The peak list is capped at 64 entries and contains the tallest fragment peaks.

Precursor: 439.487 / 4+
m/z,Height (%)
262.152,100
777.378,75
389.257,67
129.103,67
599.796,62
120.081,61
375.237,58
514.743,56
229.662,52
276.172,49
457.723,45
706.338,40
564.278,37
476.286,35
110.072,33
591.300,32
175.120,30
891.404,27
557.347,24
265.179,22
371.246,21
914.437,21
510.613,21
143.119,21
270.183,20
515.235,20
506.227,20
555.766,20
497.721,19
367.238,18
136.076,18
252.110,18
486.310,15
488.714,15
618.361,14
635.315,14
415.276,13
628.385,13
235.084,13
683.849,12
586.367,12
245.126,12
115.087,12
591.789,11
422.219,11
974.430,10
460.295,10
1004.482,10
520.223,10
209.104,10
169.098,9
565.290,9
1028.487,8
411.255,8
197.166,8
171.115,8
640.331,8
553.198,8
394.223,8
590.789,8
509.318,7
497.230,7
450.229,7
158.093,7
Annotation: 175.120 [y1 +R], 262.152 [y2 +S], 375.237 [y3 +L], 476.286 [y4 +T], 706.338 [y6 +DD], 777.378 [y7 +A], 914.437 [y8 +H], 457.723 [y8^2], 1028.487 [y9 +N], 514.743 [y9^2], 564.278 [y10^2 +V], 599.796 [y11^2 +A], 635.315 [y12^2 +A], 683.849 [y13^2 +P], 276.172 [b2 +FK], 389.257 [b3 +L], 486.310 [b4 +P], 557.347 [b5 +A], 628.385 [b6 +A], 640.331 [b12^2], 158.093 [y1-17], 245.126 [y2-17], 506.227 [y9-17^2], 555.766 [y10-17^2], 590.789 [y11-18^2], 371.246 [b3-18], 143.119 [int AV-28], 169.098 [int PA], 171.115 [int AV], 209.104 [int HA], 252.110 [int NH], 422.219 [int AVNH], 110.072 [immonium H], 120.081 [immonium F]
Best match: FKLPAAVNHADDTLSR 99%
Matched intensity: 67%
Bonds covered: 13 of 15
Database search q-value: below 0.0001
Taxon: Acididesulfobacillus acetoxydans
Precursor neutral mass: 1753.919 Da

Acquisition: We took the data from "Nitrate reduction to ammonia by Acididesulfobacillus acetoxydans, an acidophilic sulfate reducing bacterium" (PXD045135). Organism(s): Acididesulfobacillus acetoxydans. Experimental condition: strain: DSM 29876; material: cells; medium: anoxic basal medium with glycerol and yeast extract; time: mid-exponential phase; treatment: nitrate as electron acceptor (20 mM nitrate). Protein cleavage by trypsin. Instrument = Orbitrap Exploris 480; fragmentation = HCD.